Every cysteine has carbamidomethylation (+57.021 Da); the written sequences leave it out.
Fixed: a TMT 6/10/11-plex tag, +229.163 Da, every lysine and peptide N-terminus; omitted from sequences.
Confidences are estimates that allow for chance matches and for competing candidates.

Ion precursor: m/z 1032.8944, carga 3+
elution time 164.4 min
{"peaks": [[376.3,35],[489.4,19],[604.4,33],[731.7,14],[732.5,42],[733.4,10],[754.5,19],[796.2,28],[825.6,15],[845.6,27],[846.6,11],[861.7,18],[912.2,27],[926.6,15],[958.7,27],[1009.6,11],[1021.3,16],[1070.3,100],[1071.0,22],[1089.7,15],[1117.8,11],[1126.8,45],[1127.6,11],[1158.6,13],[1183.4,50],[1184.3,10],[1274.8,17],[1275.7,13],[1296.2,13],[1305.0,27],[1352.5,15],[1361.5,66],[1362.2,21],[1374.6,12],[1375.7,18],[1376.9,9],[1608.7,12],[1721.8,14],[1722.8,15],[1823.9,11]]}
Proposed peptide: GPTGVIATTMTDSFLTGQMLLQDLK, probability 99%
Molecular formula: C131[13C]8H232N30[15N]2O42S2; Monoisotopic mass: 3095.6652 Da; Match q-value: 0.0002; Source protein: NADPH:adrenodoxin oxidoreductase, mitochondrial (FDXR, P22570); Location: 402-426; Taxon: Homo sapiens
Peak labels: 1070.3 (b19(2+)), 1361.5 (b24(2+)), 1183.4 (b21(2+)), 1126.8 (b20(2+)), 732.5 (y4), 376.3 (y1), 604.4 (y3), 796.2 (b14-18(2+)), 845.6 (y5), 912.2 (b16(2+)), 958.7 (y6), 1305.0 (b23(2+)), 489.4 (y2), 754.5 (b6), 1375.7 (y10), 861.7 (b15(2+)), 1274.8 (y9), 926.6 (b8), 1352.5 (b24-18(2+)), 1722.8 (b15 M+1), 825.6 (b7), 1089.7 (y7), 731.7 (b13(2+)), 1721.8 (b15), 1158.6 (b10), 1275.7 (y9 M+1), 1374.6 (b12), 1608.7 (b14), 1009.6 (b9-18), 846.6 (y5 M+1), 1117.8 (b20-18(2+)), 733.4 (y4 M+1), 1376.9 (y10 M+1)

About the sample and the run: The sample comes from Homo sapiens. The peptides result from digestion with trypsin. The measurements used Orbitrap Fusion Lumos as the mass spectrometer and CID for fragmentation. Fragment m/z values are accurate only to about 0.5.